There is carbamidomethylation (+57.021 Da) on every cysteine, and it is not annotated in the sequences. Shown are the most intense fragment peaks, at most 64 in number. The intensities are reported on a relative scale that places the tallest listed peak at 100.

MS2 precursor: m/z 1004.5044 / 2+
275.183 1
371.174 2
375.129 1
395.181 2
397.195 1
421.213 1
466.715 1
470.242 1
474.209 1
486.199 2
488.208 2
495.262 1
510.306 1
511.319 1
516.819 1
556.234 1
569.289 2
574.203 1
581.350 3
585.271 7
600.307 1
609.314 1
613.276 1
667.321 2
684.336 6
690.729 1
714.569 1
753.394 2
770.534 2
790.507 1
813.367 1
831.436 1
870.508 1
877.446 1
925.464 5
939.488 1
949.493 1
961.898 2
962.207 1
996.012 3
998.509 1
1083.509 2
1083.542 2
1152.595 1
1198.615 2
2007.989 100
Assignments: 510.306 y4+, 581.350 y5+ +A, 753.394 y7+ +GD, 1083.509 y11+, 486.199 b4+, 585.271 b5+ +V, 684.336 b6+ +V, 925.464 b8+ +QL, 1083.542 b10+ +SA, 2007.989 parent+
Proposed peptides:
#1 DPLCVVQLSAGDGDAHVVR | very likely, 90%
Elemental formula: C84H138N26O29S
Error: +4.9 ppm
Matched intensity: 72%
Bond coverage: 8 of 18
Source protein: Ribonuclease D (CCNA_03717, A0A0H3CFR3)
Position in protein: 35-53
Protein's organism: Caulobacter vibrioides
Observed mass: 2006.994 Da

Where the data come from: Source organism: Caulobacter vibrioides NA1000. Conditions of this sample: strain: NA1000; medium: PYE. Peptides were generated by digestion with trypsin. Instrument for these spectra: timsTOF Pro.